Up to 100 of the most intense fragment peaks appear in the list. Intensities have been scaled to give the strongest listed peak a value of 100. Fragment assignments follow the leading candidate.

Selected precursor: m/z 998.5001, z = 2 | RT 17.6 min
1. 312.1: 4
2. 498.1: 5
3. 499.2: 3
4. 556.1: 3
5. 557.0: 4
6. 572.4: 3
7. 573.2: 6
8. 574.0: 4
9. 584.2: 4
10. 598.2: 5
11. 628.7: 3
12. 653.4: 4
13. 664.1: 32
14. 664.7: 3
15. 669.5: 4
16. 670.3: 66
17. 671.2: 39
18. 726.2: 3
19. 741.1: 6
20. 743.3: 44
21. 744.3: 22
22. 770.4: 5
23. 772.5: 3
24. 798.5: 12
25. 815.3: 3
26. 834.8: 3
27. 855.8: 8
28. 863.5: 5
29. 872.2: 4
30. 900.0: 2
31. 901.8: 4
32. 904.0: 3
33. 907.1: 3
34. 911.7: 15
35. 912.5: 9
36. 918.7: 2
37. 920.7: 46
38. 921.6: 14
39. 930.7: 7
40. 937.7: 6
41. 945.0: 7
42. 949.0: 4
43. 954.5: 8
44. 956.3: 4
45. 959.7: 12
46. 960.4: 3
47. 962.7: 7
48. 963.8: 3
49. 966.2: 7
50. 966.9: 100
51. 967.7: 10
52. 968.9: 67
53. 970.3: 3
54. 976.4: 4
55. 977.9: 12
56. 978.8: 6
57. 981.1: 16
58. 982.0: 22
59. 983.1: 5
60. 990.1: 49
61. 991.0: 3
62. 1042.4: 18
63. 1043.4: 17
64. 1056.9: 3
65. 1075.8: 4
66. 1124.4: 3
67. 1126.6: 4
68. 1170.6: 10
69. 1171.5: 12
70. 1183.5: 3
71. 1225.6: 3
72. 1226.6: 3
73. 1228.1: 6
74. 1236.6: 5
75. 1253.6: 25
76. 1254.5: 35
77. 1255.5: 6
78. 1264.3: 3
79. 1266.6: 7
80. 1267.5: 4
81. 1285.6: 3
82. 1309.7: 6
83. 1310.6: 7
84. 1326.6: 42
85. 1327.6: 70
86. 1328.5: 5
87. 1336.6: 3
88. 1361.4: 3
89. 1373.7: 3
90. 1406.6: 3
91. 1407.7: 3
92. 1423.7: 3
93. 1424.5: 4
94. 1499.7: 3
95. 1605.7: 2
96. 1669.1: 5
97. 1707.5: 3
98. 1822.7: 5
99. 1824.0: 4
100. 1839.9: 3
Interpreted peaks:
  670.3 b5
  743.3 y7
  1326.6 y13
  664.1 y13++
  1253.6 b11
  744.3 y7 isotope
  1042.4 y10
  911.7 b17++
  798.5 b7
  954.5 b8
  855.8 y17++
  573.2 y5
  1309.7 y13-NH3
  1236.6 b11-NH3
  498.1 b3
  770.4 a7
  872.2 y8
  653.4 b5-NH3
  312.1 y3-NH3
  1124.4 b10
  1406.6 b13-NH3
  1225.6 a11
  1407.7 b13-NH3 isotope
  726.2 y7-NH3
Proposed sequence: [+229.1629]-GPNGDAGRP[+15.9949]GEP[+15.9949]GLMGPR
Est. probability: 70%

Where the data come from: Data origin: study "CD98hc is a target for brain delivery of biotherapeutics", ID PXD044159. The sample was obtained from Homo sapiens. The enzyme used for digestion was trypsin. Instrument: Orbitrap Fusion, CID. Low-resolution MS/MS; allow 0.5 m/z on fragment masses.